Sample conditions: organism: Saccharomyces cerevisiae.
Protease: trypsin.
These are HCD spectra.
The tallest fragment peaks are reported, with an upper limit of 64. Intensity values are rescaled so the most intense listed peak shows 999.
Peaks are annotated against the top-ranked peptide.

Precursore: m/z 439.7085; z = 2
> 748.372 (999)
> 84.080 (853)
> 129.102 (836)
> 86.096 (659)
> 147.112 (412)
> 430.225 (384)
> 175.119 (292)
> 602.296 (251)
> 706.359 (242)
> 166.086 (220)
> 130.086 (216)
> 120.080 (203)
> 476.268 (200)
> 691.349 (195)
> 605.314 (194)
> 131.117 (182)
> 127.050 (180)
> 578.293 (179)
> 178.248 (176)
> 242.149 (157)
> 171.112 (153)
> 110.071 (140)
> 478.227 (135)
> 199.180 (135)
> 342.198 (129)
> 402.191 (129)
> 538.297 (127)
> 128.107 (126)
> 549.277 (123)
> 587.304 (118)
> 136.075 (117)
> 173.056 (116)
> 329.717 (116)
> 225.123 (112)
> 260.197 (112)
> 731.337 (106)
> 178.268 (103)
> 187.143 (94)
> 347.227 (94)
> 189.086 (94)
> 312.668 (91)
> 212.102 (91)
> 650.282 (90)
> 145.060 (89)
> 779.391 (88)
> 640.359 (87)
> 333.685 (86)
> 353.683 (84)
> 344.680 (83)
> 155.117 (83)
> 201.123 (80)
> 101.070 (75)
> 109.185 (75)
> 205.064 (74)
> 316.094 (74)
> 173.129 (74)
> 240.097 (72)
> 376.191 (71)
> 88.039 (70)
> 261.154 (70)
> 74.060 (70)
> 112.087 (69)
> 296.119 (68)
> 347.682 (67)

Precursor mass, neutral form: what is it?
877.402 Da, where the mass equals 2 times (m/z − 1.00728).

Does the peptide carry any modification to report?
No.

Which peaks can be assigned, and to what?
147.112: y1 +K
260.197: y2 +L
347.227: y3 +S
476.268: y4 +E
605.314: y5 +E
706.359: y6 +T
353.683: y6(2+)
173.056: b2 +GD
129.102: y1-H2O
130.086: y1-NH3
587.304: y5-H2O
344.680: y6-H2O(2+)
402.191: y7-H2O(2+)
145.060: a2
74.060: immonium T
84.080: immonium K-NH3
86.096: immonium L/I
88.039: immonium D

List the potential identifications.
GDTEESLK
Conf.: 0.99